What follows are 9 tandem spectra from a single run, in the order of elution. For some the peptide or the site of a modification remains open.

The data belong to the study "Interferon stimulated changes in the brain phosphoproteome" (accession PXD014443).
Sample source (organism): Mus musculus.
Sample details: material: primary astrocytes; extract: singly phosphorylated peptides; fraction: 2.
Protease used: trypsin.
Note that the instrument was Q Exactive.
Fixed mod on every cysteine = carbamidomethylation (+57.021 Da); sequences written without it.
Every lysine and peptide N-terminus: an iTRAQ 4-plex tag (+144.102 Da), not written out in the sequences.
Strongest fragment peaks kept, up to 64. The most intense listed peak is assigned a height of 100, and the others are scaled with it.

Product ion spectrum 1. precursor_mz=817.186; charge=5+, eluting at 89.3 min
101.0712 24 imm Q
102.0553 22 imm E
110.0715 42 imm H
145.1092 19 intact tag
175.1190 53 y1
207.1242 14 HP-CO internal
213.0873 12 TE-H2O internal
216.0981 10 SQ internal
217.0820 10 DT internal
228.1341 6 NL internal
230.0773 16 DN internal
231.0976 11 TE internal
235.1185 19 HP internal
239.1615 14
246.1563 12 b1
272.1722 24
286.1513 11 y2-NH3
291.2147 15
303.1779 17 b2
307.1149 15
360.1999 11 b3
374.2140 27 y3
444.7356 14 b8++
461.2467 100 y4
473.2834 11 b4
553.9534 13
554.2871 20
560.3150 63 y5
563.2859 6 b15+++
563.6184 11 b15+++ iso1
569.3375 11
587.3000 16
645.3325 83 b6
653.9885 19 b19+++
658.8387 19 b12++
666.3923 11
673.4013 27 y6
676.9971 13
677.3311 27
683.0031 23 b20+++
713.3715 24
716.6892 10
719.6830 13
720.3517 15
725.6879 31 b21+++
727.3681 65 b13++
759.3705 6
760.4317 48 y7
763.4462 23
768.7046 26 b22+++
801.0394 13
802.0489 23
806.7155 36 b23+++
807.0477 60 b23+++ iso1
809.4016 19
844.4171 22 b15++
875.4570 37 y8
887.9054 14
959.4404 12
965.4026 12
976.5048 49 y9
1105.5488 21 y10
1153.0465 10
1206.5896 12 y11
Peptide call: TGGIGDSRPPSFHPHASGGSQENLDNDTETDSLVSAQR at M+1 - 70% or TGGIGDSRPPSFHPHASGGSQEN[Deamidated]LDNDTETDSLVSAQR - 10% or TGGIGDSRPPSFHPHASGGSQ[Deamidated]ENLDNDTETDSLVSAQR - 10% or TGGIGDSRPPSFHPHASGGSQENLDN[Deamidated]DTETDSLVSAQR - 10%
Source protein: Segment polarity protein dishevelled homolog DVL-3 (Dvl3, Q61062); Position in protein: 106-143

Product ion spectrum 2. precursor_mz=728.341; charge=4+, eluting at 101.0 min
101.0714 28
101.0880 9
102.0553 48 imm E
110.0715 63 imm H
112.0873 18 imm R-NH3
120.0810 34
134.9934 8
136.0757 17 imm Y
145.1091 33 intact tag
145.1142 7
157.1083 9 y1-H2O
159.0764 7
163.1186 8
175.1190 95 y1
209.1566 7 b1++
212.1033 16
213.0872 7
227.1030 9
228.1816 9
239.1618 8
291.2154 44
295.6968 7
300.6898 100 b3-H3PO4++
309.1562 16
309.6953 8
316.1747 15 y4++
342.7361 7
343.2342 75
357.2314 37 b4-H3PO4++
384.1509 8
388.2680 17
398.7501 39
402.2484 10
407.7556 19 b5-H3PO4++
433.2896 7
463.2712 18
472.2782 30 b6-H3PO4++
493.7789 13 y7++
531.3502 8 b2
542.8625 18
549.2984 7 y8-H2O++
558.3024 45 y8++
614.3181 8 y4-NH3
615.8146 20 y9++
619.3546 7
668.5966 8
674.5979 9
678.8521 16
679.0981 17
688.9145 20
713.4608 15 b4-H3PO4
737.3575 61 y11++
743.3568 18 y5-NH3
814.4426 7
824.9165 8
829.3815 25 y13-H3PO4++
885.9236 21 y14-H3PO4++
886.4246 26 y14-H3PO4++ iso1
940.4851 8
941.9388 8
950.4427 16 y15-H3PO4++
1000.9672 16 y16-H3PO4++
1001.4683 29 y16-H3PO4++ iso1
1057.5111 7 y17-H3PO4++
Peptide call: KNS[Phospho]ITEIS[Phospho]DNEDELLEYHRR at M+1 - 95%
Source protein: Pleckstrin homology-like domain family B member 1 (Phldb1, Q6PDH0); Position in protein: 578-597

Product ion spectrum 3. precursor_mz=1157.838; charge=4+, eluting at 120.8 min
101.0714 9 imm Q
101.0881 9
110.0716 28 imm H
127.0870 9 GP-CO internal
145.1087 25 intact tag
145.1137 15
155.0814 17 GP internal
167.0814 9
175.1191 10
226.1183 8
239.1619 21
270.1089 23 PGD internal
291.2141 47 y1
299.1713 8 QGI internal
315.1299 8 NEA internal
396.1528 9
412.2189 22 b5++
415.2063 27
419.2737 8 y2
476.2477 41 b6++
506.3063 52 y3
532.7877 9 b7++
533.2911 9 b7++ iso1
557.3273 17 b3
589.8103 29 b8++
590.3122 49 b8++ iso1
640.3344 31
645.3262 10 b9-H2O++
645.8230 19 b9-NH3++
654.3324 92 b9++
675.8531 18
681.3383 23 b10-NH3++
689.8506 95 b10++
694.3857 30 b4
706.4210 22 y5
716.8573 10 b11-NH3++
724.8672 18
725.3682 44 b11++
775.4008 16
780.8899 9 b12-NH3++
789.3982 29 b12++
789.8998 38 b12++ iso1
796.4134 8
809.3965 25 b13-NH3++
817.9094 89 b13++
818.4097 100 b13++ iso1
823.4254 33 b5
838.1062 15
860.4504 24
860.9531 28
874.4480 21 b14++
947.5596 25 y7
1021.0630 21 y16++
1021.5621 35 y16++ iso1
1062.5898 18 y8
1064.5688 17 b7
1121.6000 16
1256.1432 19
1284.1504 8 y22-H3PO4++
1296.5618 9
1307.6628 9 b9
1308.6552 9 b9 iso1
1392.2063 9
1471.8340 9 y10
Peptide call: RQQHEQLNEAAQGILTGPGDMS[Phospho]PSASQVHKDLQSISQK at M+2 - 85% or RQQHEQLNEAAQGILT[Phospho]GPGDMSPSASQVHKDLQSISQK at M+2 - 5%
Source protein: Microtubule-actin cross-linking factor 1, isoforms 1/2/3/4 (Macf1, Q9QXZ0); Position in protein: 4590-4627

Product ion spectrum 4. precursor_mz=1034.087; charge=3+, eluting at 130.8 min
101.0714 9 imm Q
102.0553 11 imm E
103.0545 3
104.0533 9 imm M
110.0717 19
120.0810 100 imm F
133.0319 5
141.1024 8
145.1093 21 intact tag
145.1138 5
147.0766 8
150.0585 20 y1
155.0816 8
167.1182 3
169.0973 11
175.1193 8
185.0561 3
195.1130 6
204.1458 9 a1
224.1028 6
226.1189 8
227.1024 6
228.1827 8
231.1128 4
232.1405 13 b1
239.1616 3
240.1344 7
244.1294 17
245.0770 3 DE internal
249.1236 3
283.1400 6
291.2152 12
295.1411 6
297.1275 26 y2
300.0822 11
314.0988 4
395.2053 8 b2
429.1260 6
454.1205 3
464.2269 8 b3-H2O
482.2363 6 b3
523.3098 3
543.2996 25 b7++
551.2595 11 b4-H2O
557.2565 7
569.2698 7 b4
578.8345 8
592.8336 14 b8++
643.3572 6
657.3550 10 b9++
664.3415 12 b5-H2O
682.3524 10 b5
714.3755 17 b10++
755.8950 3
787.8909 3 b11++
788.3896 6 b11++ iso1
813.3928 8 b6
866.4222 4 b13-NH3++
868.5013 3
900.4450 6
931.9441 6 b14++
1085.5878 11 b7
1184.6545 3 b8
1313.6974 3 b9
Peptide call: SYSSLMKVENM[Oxidation]SSNQDGNDS[Phospho]DEFM at M+1 - 60% or SYSSLMKVENM[Oxidation]SSNQDGN[Deamidated]DS[Phospho]DEFM - 20% or SYSSLMKVENM[Oxidation]SS[Phospho]NQDGNDSDEFM at M+1 - 5%
Source protein: Coiled-coil domain-containing protein 25 (Ccdc25, Q78PG9); Position in protein: 185-208

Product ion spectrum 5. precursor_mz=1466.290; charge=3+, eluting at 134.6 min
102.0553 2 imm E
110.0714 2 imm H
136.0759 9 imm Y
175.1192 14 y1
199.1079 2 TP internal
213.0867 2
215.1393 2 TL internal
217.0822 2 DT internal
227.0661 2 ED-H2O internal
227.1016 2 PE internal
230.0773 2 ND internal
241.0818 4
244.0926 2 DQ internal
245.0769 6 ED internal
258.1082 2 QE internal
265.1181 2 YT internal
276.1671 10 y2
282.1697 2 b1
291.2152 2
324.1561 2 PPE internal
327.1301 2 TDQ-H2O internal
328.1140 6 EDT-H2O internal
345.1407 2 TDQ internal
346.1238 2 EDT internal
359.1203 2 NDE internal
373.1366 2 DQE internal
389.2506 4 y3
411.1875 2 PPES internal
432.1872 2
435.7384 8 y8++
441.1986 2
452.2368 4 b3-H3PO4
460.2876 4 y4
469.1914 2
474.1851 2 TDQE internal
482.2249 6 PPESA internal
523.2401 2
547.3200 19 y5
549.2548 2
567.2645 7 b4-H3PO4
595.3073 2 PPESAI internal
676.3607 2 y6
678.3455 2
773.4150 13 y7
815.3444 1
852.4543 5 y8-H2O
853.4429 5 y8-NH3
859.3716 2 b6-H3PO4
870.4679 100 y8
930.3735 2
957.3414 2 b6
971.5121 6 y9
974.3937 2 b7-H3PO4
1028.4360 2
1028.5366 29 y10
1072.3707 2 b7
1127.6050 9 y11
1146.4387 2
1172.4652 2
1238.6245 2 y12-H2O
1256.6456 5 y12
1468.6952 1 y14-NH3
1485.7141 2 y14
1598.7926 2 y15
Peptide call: HTS[Phospho]DYEDTDTEGGAYTDQELDETLNDEVGTPPESAITR at M+1 - 70% or HT[Phospho]SDYEDTDTEGGAYTDQELDETLNDEVGTPPESAITR at M+1 - 25%
Source protein: Tight junction protein 1 (Tjp1, P39447); Position in protein: 839-876

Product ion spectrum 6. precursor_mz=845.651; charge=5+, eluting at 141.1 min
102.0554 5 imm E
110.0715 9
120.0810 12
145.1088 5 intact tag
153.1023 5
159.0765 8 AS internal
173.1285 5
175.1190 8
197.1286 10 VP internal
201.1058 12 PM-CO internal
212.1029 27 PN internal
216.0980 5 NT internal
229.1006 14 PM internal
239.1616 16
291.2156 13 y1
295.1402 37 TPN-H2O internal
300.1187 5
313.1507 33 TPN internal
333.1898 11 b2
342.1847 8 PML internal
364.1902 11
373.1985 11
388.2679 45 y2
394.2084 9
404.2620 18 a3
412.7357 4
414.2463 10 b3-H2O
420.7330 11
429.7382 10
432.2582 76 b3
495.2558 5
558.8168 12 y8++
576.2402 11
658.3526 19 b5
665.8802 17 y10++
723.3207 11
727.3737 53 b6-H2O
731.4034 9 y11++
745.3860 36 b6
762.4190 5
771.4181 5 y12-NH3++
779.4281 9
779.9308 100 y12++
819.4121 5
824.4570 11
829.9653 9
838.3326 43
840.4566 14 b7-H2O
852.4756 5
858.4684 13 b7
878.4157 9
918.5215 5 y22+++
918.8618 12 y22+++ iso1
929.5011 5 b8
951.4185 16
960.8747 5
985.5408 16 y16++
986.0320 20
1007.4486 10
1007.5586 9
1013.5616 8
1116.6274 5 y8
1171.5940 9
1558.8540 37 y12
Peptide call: TSVPESIASAGTGS[Phospho]PSKIITPNTVPMLTPRPYSQPK at M+2 - 30% or TSVPESIAS[Phospho]AGTGSPSKIITPNTVPMLTPRPYSQPK at M+2 - 20% or TSVPESIASAGTGSPSKIIT[Phospho]PNTVPMLTPRPYSQPK at M+2 - 20% or TSVPESIASAGTGSPS[Phospho]KIITPNTVPMLTPRPYSQPK at M+2 - 5%

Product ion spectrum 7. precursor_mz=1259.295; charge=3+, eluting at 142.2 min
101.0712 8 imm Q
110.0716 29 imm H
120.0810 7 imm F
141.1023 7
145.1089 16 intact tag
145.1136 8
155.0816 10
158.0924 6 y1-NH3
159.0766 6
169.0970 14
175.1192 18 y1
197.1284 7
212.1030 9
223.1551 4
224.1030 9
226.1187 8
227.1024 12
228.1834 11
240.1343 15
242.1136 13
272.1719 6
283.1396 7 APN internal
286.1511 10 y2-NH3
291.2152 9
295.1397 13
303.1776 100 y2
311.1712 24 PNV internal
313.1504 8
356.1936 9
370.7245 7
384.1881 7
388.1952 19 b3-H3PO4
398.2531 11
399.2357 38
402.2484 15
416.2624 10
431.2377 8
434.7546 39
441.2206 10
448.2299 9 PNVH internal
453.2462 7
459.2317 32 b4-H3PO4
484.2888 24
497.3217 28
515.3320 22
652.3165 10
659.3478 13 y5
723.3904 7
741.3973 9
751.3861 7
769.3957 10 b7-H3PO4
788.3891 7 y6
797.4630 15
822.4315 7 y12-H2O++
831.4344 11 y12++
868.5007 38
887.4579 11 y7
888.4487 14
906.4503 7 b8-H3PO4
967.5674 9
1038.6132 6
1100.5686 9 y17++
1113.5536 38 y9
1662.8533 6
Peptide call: SSS[Phospho]APNVHINTIEPVNIDEKFPEVELQDQR at M+2 - 40% or S[Phospho]SSAPNVHINTIEPVNIDEKFPEVELQDQR at M+2 - 25% or SS[Phospho]SAPNVHINTIEPVNIDEKFPEVELQDQR at M+2 - 20%
Source protein: Isoform 1 of Serine/threonine-protein kinase B-raf (Braf, P28028-1); Position in protein: 346-375

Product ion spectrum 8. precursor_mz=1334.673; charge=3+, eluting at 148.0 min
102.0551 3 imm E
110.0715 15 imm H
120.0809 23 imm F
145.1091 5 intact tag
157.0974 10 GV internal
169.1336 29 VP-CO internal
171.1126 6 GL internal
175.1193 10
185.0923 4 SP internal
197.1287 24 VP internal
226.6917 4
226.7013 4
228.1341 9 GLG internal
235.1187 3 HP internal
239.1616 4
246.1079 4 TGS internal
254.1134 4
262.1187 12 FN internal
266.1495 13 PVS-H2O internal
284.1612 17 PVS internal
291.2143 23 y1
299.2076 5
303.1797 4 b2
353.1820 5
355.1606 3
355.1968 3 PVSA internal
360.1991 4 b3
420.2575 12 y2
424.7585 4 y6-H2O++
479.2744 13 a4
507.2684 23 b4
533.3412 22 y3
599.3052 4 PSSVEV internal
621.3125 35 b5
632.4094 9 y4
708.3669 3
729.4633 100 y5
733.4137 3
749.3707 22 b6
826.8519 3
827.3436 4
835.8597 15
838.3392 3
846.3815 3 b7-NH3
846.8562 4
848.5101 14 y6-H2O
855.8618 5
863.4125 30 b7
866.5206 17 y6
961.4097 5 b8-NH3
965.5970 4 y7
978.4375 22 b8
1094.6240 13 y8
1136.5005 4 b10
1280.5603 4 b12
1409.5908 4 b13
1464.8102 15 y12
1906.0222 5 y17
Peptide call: GTGFNQNN[Deamidated]GTGSENFGLGVVPVSASPSSVEVHPVLEK at M+1 - 90%
Source protein: YTH domain-containing family protein 3 (Ythdf3, Q8BYK6); Position in protein: 361-397

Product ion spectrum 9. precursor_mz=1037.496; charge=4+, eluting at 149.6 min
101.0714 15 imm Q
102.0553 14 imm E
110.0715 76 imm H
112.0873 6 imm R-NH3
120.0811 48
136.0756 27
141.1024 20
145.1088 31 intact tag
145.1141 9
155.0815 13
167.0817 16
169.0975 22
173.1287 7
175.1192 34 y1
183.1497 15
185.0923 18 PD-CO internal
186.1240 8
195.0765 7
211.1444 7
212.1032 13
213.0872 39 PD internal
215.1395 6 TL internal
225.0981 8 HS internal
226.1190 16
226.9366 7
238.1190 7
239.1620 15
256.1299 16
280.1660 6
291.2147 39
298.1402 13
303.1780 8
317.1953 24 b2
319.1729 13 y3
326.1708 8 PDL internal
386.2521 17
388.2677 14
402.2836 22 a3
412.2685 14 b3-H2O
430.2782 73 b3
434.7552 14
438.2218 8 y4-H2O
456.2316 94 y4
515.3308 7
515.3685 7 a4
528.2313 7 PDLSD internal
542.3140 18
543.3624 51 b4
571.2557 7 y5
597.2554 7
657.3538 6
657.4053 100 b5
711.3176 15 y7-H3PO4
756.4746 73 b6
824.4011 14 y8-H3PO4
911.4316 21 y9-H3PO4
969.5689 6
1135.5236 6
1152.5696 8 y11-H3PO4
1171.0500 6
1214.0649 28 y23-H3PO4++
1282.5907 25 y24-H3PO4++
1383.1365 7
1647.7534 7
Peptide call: ATLLNVPDLSDSIHSANASERDDISEIQSLAS[Phospho]DHSGR at M+2 - 85% or ATLLNVPDLSDSIHSAN[Deamidated]ASERDDISEIQSLAS[Phospho]DHSGR at M+1 - 5%
Source protein: Tight junction protein 1 (Tjp1, P39447); Position in protein: 266-302